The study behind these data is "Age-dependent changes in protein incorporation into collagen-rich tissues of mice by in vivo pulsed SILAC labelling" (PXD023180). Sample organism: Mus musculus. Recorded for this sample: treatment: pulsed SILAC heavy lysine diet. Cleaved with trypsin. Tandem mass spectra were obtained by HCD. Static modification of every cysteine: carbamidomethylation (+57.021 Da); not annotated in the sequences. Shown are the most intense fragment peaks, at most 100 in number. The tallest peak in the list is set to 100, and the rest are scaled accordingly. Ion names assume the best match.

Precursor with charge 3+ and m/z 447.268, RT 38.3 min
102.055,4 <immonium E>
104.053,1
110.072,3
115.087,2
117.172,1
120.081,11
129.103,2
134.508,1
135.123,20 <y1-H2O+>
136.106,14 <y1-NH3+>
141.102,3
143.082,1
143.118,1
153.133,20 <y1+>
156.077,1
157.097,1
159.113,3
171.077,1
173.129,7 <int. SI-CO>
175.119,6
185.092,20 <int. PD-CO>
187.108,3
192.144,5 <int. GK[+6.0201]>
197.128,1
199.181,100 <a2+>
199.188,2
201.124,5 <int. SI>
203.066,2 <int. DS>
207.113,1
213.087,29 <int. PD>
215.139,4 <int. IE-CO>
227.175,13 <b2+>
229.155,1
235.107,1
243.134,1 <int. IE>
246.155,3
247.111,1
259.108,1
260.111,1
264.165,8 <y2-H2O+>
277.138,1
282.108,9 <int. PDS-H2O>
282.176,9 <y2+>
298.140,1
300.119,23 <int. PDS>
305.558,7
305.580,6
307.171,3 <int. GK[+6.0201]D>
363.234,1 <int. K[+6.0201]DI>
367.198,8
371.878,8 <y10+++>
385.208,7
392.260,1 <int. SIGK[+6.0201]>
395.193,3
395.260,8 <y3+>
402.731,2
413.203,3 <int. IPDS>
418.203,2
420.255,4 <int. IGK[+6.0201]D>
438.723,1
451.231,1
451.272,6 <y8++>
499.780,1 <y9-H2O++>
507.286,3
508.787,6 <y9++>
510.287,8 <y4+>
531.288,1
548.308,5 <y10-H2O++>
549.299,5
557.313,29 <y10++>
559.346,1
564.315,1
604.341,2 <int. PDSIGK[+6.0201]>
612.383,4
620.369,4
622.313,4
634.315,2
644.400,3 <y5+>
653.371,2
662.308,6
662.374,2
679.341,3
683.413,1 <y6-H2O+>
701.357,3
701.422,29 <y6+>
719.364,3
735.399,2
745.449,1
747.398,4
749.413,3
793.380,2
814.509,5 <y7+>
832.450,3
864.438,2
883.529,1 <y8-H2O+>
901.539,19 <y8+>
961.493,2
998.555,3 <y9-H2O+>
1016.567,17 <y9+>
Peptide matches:
- LIPDSIGK[+6.0201]DIEK[+6.0201] (99%)
Modified residues: a heavy SILAC label on K8 and a heavy SILAC label on K12
Matched intensity: 75%
Backbone bonds with an ion: 10 of 11
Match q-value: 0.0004